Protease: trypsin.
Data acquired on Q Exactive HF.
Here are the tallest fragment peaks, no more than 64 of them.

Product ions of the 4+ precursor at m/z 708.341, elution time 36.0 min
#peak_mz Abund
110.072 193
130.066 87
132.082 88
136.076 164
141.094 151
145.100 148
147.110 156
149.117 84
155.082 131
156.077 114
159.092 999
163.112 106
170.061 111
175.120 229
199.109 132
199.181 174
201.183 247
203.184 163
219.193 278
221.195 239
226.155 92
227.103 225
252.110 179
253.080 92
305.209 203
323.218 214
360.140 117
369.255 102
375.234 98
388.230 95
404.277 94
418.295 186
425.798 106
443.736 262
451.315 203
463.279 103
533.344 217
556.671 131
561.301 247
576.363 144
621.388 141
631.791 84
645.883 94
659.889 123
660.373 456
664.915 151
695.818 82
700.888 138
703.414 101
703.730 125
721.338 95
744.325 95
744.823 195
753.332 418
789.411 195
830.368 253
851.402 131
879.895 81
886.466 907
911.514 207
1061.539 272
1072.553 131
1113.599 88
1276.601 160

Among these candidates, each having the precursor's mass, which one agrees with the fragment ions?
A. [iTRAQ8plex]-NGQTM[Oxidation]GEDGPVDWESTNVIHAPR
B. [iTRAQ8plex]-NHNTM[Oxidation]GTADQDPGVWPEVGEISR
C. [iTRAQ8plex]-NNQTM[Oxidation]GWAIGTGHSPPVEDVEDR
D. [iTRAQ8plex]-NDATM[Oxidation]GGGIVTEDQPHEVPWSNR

Best fit: B
In terms of matched b and y ions, the counts are 1 for A, 13 for B, 1 for C and 1 for D.

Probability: 99%
Interpreted peaks: y1 (175.120) | y3 (375.234) | y5 (561.301) | y6 (660.373) | y7 (789.411) | y8 (886.466) | y8++ (443.736) | y9 (1072.553) | b9++ (631.791) | b10++ (695.818) | b11++ (753.332) | b13++ (830.368) | b14++ (879.895) | b11-H2O++ (744.325) | b11-NH3++ (744.823) | b21-NH3++ (1276.601) | int(PG) (155.082) | int(PE-CO) (199.109) | int(PE) (227.103) | int(HN) (252.110) | imm(H) (110.072) | imm(W) (159.092)